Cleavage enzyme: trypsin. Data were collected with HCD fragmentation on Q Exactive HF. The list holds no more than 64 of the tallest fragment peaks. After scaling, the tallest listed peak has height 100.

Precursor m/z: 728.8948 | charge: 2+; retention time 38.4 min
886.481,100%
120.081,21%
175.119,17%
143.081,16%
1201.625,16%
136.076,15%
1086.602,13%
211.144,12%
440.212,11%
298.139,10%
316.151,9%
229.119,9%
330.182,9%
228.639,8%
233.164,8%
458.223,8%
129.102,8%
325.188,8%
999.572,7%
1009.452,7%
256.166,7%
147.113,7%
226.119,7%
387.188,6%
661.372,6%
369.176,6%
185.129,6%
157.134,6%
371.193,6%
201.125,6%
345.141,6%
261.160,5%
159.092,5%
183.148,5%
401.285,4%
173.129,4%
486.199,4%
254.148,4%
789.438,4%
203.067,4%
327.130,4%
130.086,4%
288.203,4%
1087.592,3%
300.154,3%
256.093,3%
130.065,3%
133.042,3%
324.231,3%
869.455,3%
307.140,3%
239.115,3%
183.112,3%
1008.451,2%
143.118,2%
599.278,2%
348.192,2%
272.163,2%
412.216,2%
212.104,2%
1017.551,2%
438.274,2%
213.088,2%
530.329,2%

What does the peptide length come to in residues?
13 residues.

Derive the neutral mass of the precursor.
The neutral mass is 1455.775 Da, from (m/z − 1.00728) × 2.

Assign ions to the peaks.
175.119: y1+ +R, 288.203: y2+ +L, 401.285: y3+ +L, 530.329: y4+ +E, 661.372: y5+ +M, 789.438: y6+ +Q, 886.481: y7+ +P, 999.572: y8+ +L, 1086.602: y9+ +S, 1201.625: y10+ +D, 143.081: b2+ +AA, 256.166: b3+ +I, 371.193: b4+ +D, 458.223: b5+ +S, 869.455: y7-NH3+, 440.212: b5-H2O+, 157.134: internal-AI-CO, 173.129: internal-SL-CO, 183.112: internal-SL-H2O, 183.148: internal-LP-CO, 185.129: internal-AI, 201.125: internal-SL, 203.067: internal-DS, 211.144: internal-LP, 226.119: internal-PQ, 229.119: internal-ID, 298.139: internal-IDS-H2O, 300.154: internal-AID, 316.151: internal-IDS, 387.188: internal-AIDS, 486.199: internal-PQME

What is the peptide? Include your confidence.
1. AAIDSLPQMELLR - secure, 99%

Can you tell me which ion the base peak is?
m/z 886.481 corresponds to y7+, i.e. the last 7 residues (PQMELLR), charge 1+.

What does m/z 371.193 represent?
m/z 371.193 is assigned as b4+, that is, the first 4 residues (AAID), charge 1+.